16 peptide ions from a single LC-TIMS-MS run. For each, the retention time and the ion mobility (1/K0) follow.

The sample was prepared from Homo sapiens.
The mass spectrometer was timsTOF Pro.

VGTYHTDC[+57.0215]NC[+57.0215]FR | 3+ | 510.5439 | 26.8 min | 0.778
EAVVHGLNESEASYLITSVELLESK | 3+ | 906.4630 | 96.6 min | 1.028
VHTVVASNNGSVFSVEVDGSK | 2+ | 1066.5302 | 51.4 min | 1.215
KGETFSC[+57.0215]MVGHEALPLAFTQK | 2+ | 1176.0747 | 65.8 min | 1.323
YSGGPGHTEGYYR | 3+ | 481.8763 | 22.6 min | 0.776
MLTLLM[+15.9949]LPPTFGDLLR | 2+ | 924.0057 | 107.6 min | 1.134
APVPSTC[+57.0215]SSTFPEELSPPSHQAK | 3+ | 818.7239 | 50.6 min | 1.052
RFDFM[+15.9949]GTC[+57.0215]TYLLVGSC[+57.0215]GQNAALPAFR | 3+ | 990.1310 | 84.6 min | 1.025
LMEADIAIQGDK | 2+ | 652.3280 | 49.7 min | 0.966
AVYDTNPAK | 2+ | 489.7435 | 23.4 min | 0.841
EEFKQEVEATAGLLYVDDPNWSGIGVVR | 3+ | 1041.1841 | 93.6 min | 1.054
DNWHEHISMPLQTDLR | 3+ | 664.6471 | 59.3 min | 0.874
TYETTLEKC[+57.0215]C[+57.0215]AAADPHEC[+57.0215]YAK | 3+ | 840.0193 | 35.9 min | 1.048
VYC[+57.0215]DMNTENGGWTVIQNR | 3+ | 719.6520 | 58.3 min | 0.962
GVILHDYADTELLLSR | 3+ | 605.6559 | 69.8 min | 0.894
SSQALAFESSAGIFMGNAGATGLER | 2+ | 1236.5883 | 82.3 min | 1.336